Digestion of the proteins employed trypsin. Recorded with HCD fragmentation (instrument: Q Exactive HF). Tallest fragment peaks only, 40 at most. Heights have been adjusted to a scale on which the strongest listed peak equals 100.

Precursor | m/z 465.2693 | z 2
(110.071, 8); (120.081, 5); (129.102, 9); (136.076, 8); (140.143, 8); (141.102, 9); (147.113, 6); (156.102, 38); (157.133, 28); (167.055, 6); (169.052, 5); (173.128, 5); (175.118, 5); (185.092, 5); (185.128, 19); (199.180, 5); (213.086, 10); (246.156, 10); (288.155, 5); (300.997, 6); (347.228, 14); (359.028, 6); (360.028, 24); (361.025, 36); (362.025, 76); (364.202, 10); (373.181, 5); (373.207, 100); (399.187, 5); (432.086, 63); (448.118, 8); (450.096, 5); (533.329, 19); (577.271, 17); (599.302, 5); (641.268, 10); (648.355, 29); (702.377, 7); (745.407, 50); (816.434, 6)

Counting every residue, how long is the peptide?
A total of 8 residues.

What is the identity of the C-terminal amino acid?
Residue: lysine (K).

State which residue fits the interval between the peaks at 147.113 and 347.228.
Gap of 200.115 observed, consistent with residue mass 200.116 for lysine (K) with lactylation.

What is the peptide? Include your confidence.
IAPDSVK[+72.0211]K
Certainty: 0.90

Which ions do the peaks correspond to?
129.10 (y1-H2O), 147.11 (y1), 157.13 (a2), 185.09 (int PD-CO), 185.13 (b2), 213.09 (int PD), 347.23 (y2), 364.20 (y6-H2O(2+)), 373.21 (y6(2+)), 399.19 (int PDSV), 533.33 (y4), 599.30 (int PDSVK[+72.0211]), 648.36 (y5), 745.41 (y6)

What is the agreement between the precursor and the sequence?
The calculated m/z comes out at 465.2687, for an error of +1.2 ppm.

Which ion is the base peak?
The identity of the m/z 373.207 peak is y6(2+): the last 6 residues (PDSVKK), charge 2+.

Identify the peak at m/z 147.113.
The m/z 147.113 peak is y1, meaning the last residue (K), charge 1+.